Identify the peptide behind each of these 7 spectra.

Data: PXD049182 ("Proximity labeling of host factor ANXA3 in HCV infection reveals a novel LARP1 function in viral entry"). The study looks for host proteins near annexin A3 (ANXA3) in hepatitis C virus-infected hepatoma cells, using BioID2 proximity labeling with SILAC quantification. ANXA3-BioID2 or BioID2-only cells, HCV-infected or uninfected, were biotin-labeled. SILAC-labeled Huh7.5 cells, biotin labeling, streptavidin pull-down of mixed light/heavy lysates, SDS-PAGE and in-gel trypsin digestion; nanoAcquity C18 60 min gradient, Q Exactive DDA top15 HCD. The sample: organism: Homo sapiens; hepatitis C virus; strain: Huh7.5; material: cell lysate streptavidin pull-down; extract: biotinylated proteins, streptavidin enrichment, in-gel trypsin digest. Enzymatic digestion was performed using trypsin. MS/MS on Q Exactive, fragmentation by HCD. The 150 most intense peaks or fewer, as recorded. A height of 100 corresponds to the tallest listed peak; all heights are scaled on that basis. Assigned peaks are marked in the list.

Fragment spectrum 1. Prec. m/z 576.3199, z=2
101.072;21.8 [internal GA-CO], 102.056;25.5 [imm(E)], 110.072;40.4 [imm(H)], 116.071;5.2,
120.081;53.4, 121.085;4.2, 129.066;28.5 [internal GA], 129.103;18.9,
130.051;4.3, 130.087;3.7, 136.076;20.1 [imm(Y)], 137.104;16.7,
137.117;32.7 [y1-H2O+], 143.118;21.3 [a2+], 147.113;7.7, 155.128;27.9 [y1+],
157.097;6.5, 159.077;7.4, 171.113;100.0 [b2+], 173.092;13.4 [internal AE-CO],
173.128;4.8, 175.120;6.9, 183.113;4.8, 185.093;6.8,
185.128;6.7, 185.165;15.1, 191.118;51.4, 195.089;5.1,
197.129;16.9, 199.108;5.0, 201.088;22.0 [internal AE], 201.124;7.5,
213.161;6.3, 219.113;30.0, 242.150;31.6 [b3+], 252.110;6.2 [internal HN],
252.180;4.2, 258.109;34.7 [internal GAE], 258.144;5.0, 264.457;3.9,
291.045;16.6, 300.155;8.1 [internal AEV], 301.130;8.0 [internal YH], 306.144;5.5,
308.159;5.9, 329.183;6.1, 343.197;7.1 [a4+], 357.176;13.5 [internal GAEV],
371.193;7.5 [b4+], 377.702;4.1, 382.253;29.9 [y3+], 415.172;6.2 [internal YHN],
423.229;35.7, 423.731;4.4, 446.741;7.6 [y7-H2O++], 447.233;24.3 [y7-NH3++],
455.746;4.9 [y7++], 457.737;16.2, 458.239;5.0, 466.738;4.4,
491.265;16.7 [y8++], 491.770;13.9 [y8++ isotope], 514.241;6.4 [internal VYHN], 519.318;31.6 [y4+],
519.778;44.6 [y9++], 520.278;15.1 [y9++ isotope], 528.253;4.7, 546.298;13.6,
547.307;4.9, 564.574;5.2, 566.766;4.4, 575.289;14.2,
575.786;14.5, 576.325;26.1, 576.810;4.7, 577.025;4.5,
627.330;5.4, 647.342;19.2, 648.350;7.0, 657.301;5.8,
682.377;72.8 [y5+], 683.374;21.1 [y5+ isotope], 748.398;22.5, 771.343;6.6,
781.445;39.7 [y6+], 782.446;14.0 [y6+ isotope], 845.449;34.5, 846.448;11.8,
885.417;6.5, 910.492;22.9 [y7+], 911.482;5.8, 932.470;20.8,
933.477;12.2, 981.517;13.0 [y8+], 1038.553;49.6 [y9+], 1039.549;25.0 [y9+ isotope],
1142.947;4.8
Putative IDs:
* IGAEVYHNLK[Label:13C(6)15N(2)] 99%
PTMs: a heavy SILAC label on K10; Mass error: +2.3 ppm; Source protein: Alpha-enolase (ENO1, P06733); Measured neutral mass: 1150.625 Da

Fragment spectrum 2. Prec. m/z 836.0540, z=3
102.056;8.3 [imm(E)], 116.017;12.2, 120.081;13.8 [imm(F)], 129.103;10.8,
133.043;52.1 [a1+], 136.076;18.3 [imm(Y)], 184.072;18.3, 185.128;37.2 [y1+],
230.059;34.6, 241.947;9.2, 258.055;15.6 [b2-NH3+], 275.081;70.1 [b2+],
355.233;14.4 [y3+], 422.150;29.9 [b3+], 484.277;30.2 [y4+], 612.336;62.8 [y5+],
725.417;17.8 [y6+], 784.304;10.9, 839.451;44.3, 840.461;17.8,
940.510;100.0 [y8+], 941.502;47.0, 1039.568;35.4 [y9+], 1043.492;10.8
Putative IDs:
* C[Carbamidomethyl]NFYDNK[Label:13C(6)15N(2)]DLEC[Carbamidomethyl]VTNLQEVAR[Label:13C(6)15N(4)] 99%
PTMs: carbamidomethylation on C1, a heavy SILAC label on K7, carbamidomethylation on C11 and a heavy SILAC label on R20; Mass error: +0.7 ppm; Source protein: Lysosomal protective protein (CTSA, P10619); Measured neutral mass: 2505.140 Da

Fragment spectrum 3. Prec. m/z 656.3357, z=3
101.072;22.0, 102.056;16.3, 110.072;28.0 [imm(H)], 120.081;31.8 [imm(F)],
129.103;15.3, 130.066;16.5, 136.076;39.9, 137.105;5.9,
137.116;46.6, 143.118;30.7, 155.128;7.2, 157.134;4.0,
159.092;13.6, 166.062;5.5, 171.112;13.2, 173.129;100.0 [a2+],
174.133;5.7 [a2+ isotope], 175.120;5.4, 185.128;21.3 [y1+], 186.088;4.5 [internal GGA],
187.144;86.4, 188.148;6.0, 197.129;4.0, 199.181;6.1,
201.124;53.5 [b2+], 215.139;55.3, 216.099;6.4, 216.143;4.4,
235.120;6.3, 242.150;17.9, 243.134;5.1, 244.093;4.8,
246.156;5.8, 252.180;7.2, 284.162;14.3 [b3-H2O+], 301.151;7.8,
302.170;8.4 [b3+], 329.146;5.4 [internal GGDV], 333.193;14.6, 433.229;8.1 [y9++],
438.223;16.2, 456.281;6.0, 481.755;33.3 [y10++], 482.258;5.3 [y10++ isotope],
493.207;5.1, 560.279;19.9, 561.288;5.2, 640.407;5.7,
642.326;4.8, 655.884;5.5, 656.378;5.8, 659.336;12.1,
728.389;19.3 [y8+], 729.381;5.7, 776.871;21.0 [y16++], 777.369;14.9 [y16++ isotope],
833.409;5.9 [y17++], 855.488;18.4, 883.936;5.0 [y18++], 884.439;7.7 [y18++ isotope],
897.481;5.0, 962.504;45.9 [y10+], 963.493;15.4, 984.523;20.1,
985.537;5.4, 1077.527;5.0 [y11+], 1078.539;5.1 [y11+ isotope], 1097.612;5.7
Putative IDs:
* TVTLGGDVFDPHGTLSGGAR[Label:13C(6)15N(4)] 90%
PTMs: a heavy SILAC label on R20; Mass error: +3.5 ppm; Source protein: Structural maintenance of chromosomes protein 2 (SMC2, O95347); Measured neutral mass: 1965.985 Da

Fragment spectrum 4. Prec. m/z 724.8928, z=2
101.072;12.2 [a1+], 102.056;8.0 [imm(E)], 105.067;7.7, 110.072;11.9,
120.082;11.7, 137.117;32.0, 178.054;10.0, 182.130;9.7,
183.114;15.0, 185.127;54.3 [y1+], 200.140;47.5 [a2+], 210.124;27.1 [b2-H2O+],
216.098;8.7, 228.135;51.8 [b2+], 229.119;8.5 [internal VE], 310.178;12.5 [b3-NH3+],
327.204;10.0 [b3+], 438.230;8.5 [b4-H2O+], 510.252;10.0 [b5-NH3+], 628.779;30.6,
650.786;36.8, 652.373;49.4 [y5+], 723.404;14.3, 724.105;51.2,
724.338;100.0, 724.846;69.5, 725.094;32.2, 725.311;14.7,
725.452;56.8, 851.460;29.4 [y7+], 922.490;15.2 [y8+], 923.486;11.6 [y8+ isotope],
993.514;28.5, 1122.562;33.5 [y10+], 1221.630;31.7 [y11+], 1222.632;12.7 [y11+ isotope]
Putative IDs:
* QVVEAAQAPIQER[Label:13C(6)15N(4)] 99%
PTMs: a heavy SILAC label on R13; Mass error: +3.6 ppm; Source protein: Ladinin-1 (LAD1, O00515); Measured neutral mass: 1447.771 Da

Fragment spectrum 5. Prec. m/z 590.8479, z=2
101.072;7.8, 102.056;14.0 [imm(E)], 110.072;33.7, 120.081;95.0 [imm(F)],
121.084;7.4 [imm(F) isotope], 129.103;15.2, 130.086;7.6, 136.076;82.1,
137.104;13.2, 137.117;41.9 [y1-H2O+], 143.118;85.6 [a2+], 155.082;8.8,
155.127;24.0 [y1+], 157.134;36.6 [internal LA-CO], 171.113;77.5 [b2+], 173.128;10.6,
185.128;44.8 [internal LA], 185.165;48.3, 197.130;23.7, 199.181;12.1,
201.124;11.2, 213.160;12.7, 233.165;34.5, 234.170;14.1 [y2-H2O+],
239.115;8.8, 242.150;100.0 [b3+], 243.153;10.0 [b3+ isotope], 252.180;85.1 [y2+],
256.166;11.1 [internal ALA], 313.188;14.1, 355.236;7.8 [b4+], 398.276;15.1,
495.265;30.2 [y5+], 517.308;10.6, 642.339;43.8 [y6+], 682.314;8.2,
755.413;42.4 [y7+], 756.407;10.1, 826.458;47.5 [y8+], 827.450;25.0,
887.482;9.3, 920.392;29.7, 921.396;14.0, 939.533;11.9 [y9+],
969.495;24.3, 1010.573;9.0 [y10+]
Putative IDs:
* GLALALFGGEPK[Label:13C(6)15N(2)] 99%
PTMs: a heavy SILAC label on K12; Mass error: +5.9 ppm; Source protein: DNA replication licensing factor MCM2 (MCM2, P49736); Measured neutral mass: 1179.681 Da

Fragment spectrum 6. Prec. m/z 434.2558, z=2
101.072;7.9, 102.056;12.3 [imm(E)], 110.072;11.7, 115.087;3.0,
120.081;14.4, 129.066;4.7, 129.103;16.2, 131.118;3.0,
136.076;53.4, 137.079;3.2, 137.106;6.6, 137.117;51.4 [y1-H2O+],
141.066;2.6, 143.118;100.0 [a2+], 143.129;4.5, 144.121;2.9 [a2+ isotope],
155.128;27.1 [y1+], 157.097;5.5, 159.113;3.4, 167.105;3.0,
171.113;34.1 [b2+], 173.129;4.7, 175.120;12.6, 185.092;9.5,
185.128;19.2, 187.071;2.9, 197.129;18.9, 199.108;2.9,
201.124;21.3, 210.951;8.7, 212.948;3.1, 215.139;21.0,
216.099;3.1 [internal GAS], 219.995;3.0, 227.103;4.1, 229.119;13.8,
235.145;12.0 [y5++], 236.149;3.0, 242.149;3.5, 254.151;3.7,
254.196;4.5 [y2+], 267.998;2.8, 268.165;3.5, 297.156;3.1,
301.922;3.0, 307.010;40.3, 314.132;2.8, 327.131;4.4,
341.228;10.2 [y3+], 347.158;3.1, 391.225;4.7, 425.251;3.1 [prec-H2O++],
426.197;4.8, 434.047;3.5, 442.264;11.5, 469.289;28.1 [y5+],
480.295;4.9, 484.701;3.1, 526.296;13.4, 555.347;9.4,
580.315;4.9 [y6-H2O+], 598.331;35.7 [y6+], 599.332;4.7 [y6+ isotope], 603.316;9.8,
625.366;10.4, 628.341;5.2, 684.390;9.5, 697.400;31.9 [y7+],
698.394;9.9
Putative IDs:
* GLVEGASVK[Label:13C(6)15N(2)] 99%
PTMs: a heavy SILAC label on K9; Mass error: +2.0 ppm; Source protein: Nestin (NES, P48681); Measured neutral mass: 866.497 Da

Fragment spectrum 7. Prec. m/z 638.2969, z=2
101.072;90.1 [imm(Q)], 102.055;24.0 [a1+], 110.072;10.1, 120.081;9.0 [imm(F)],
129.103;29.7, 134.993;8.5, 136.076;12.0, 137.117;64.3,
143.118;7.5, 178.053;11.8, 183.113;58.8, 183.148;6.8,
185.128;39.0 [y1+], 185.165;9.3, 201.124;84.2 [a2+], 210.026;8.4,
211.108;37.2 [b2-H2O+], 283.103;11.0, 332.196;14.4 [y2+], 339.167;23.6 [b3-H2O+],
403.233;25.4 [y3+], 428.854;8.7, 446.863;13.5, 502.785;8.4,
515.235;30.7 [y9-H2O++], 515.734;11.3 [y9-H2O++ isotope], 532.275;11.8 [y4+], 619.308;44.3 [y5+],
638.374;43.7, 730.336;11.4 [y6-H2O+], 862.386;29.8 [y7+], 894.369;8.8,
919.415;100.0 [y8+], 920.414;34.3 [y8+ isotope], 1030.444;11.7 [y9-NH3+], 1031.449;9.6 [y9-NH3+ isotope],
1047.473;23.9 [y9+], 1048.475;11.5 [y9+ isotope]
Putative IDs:
* EVQGNESEAFR[Label:13C(6)15N(4)] 99%
PTMs: a heavy SILAC label on R11; Mass error: +2.0 ppm; Source protein: Villin-1 (VIL1, P09327); Measured neutral mass: 1274.579 Da